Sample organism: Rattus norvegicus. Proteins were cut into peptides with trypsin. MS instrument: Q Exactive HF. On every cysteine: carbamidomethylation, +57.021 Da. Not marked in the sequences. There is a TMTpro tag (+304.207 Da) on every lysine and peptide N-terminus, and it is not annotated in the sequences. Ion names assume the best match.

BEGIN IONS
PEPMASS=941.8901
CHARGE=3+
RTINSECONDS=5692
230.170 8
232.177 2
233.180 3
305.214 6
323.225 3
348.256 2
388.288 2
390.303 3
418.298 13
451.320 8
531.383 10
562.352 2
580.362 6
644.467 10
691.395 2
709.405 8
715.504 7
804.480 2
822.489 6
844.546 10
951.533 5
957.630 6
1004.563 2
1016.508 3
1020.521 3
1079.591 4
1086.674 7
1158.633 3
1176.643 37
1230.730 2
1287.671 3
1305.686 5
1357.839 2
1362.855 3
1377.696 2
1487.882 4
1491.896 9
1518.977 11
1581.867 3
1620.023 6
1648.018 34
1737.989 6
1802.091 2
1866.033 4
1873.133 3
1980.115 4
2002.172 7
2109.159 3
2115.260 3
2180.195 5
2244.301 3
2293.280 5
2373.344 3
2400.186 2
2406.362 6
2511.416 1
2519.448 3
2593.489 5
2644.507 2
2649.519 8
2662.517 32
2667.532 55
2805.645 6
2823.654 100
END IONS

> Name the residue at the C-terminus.
K, that is, lysine.

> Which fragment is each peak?
451.320: y(1), 580.362: y(2), 709.405: y(3), 822.489: y(4), 951.533: y(5), 1079.591: y(7), 1176.643: y(8), 1305.686: y(9), 1737.989: y(10), 1980.115: y(12), 2109.159: y(13), 2180.195: y(14), 2293.280: y(15), 2406.362: y(16), 418.298: b(1), 531.383: b(2), 644.467: b(3), 715.504: b(4), 844.546: b(5), 957.630: b(6), 1086.674: b(7), 1518.977: b(8), 1648.018: b(9), 1802.091: b(11), 1873.133: b(12), 2002.172: b(13), 2115.260: b(14), 2244.301: b(15), 2373.344: b(16), 562.352: y(2)-H2O, 691.395: y(3)-H2O, 804.480: y(4)-H2O, 1004.563: y(6)-H2O, 1158.633: y(8)-H2O, 1287.671: y(9)-H2O, 390.303: a(1), 1620.023: a(9), 2823.654: prec, 305.214: intact tag

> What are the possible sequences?
LLLAELEKEPGAEIEEK
ID confidence: 99%

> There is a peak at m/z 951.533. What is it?
For m/z 951.533, the assignment is y(5): the last 5 residues (EIEEK), charge 1+.